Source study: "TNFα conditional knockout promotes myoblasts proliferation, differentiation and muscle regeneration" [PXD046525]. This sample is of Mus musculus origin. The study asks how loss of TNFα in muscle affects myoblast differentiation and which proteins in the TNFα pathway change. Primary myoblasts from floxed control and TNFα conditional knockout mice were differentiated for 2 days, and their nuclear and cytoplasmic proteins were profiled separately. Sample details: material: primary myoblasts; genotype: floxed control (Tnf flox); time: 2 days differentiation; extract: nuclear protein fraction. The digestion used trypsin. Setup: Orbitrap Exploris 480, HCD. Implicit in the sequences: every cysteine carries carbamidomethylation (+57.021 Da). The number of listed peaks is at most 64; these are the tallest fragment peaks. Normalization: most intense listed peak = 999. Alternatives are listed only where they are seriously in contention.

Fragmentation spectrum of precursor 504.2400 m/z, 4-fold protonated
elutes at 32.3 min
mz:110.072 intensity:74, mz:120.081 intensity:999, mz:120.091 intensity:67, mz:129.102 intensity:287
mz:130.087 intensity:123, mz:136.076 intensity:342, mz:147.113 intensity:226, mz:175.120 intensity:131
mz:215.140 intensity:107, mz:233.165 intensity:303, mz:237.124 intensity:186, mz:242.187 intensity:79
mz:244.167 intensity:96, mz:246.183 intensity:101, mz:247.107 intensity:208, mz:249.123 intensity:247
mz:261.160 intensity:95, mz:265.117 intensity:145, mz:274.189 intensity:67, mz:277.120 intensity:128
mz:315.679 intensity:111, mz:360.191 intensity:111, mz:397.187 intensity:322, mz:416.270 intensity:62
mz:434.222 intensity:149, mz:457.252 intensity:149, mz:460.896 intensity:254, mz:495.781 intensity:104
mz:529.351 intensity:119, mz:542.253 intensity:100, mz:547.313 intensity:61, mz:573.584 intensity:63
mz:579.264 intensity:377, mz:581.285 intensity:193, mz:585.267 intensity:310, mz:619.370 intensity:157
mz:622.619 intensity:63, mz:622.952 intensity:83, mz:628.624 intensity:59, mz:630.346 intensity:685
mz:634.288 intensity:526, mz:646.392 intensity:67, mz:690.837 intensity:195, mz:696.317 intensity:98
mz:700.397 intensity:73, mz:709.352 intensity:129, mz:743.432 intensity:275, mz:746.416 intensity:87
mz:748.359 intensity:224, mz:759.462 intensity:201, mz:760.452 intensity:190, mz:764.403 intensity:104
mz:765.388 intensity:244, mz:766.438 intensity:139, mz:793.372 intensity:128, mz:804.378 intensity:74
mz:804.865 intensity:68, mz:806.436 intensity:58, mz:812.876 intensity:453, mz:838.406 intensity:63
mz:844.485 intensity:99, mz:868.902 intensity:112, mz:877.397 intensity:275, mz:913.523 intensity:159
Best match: LFEEDEREKEQFCVR (confident, 99%)
PTMs: only the fixed ones; Calculated mass: 2012.9262 Da; Explained intensity: 38%; Bonds covered: 10 of 14; Protein match: PALM2-AKAP2 fusion protein (Pakap, O54931); Location: 389-403; Organism: Mus musculus; Residues whose order the peaks leave open: E6-E10
Fragment ions: {"immonium F": 120.081, "y1": 175.120, "a2": 233.165, "b2": 261.160, "y2": 274.189, "y3": 434.222, "y10³⁺": 460.896, "y12³⁺": 542.253, "y4": 581.285, "y13³⁺": 585.267, "y14³⁺": 634.288, "y10²⁺": 690.837, "y5": 709.352, "y11²⁺": 748.359, "y12²⁺": 812.876, "y13²⁺": 877.397}